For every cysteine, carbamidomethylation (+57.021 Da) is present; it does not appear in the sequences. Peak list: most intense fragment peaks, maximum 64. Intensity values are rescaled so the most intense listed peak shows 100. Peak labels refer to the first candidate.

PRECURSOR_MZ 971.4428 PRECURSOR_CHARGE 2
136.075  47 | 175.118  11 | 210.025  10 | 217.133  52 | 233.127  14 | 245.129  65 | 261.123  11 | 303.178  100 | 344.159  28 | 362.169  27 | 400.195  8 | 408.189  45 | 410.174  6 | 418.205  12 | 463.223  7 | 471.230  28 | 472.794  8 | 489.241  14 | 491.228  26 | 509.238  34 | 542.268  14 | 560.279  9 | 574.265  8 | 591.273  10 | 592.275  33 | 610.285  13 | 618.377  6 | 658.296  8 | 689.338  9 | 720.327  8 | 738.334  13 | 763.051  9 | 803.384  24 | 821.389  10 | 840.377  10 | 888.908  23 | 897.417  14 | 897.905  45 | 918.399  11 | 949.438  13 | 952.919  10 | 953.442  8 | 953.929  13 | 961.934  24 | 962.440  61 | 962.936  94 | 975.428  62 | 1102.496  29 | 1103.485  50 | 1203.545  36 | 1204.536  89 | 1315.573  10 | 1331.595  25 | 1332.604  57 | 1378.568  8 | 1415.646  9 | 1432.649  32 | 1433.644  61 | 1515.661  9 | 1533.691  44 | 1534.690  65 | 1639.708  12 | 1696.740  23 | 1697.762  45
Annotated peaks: {"imm. Y": 136.075, "y1": 175.118, "a2": 217.133, "internal-PY-28": 233.127, "b2": 245.129, "internal-PY": 261.123, "y2": 303.178, "internal-PYT-18": 344.159, "internal-PYT": 362.169, "y3-18": 400.195, "b3": 408.189, "y3": 418.205, "y4-18": 471.230, "y4": 489.241, "b4-18": 491.228, "b4": 509.238, "y5-18": 542.268, "y5": 560.279, "internal-PYTTQ": 591.273, "b5-18": 592.275, "b5": 610.285, "y12-17^2+": 658.296, "y6-18": 689.338, "b6-18": 720.327, "y7-18": 803.384, "y7": 821.389, "y15-18^2+": 840.377, "y16-18^2+": 888.908, "y16^2+": 897.905, "y8": 918.399, "b8-18": 949.438, "precursor-18^2+": 962.440, "precursor-17^2+": 962.936, "y9": 975.428, "y10": 1103.485, "y11": 1204.536, "y12-17": 1315.573, "y12": 1332.604, "y13-18": 1415.646, "y13": 1433.644, "y14": 1534.690, "b15": 1639.708, "y15": 1697.762}
Shortlist: {"FPYTTQTQGN(-17.03)NFAADQR": "55%", "FPYTTQTQGNN(-17.03)FAADQR": "15%", "none of these": "30%"}
Same sequence; the site is what is uncertain.

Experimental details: The sample under study is from Synechocystis sp. PCC 6803 substr. GT-S. The study aims to model the structure of the cyanobacterial phycobilisome core and its coupling to the photosystems. Isolated phycobilisome core preparations were cross-linked with an isotope-coded cross-linker, and the cross-links were identified by mass spectrometry. The cross-link restraints were combined with homology modeling. Sample conditions: treatment: BS3 chemical cross-linking. Protein digestion was performed with trypsin. What were the spectra measured on? Q Exactive HF.